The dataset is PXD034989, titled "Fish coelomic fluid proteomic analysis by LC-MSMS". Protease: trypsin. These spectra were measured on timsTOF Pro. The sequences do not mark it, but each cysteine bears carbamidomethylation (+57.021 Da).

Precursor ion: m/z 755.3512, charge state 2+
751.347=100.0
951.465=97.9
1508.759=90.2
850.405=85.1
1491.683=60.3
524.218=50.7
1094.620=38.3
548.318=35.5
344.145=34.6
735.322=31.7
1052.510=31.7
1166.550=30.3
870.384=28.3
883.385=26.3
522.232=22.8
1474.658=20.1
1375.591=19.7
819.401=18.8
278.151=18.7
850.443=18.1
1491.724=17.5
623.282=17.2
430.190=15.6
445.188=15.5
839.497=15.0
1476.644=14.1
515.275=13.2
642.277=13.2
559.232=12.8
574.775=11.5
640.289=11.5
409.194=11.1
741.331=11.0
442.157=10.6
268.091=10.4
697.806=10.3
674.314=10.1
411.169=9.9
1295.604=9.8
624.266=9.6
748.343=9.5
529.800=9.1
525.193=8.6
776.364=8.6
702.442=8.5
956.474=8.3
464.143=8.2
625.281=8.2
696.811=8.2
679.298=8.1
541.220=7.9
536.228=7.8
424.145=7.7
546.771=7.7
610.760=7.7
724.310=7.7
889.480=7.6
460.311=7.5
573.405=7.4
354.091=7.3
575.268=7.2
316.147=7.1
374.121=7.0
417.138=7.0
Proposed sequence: VDENTTVQVDMMK (confidence 99%)
Mods: none
Elemental formula: C61H104N16O24S2
Matched intensity: 46%
Bonds covered: 10 of 12
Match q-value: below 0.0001
Precursor neutral mass: 1508.688 Da
Residues the ladder does not order: V1-D2, M12-K13
Annotated peaks:
751.347 → y6
951.465 → y8
850.405 → y7
524.218 → y4
344.145 → b3
1052.510 → y9
1166.550 → y10
870.384 → b8-NH3
278.151 → y2
623.282 → y5
642.277 → b6-H2O
559.232 → b5
574.775 → y10-H2O^2
409.194 → y3
741.331 → b7-H2O
1295.604 → y11
696.811 → y12-H2O^2
541.220 → b5-H2O
575.268 → y10-NH3^2
316.147 → a3